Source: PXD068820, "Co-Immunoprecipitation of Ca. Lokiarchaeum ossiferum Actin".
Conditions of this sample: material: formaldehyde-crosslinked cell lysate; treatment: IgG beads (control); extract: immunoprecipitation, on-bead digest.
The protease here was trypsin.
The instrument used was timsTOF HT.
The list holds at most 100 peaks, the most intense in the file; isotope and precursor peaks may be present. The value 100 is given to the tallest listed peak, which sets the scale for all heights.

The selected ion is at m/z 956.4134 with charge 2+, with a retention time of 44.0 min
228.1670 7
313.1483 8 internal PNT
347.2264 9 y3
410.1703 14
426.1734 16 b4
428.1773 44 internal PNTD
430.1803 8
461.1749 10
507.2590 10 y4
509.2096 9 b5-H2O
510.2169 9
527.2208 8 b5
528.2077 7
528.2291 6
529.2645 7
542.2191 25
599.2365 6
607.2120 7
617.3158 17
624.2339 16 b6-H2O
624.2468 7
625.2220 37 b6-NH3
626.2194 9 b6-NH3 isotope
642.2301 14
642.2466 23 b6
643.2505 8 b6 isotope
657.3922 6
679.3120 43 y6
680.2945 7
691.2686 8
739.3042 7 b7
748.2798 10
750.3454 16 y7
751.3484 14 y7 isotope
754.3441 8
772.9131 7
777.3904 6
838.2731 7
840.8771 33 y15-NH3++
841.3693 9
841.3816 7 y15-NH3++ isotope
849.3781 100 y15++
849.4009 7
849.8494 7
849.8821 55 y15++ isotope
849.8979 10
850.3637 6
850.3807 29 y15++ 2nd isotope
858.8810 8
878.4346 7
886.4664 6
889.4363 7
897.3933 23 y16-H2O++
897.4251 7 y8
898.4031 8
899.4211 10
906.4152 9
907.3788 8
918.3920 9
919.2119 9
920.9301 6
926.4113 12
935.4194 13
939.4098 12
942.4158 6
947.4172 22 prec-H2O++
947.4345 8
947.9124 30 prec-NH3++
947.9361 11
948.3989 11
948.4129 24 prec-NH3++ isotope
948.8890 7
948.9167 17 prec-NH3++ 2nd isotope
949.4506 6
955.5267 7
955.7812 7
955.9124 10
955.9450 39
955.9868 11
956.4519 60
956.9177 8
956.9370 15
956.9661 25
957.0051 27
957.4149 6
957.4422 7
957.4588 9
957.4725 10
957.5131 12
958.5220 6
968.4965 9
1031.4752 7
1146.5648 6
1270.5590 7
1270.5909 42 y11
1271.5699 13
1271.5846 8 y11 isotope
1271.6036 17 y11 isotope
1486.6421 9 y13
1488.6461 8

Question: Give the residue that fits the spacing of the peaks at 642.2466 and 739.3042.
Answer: It works out to 97.0576, which fits proline (P) (residue mass 97.0528).

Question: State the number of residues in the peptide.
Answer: Residues: 17.

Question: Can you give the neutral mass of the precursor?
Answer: A neutral mass of 1910.812 Da follows from (m/z − 1.00728) × 2.

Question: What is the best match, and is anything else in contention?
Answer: [Carbamyl]-GNPNTDPEFFAGDC[Carbamidomethyl]TVK
Confidence in the match: 85%

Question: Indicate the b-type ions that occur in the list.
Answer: b4, b5, b6 and b7.

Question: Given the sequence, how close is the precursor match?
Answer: Theory gives m/z 956.4125; the error is then +0.9 ppm.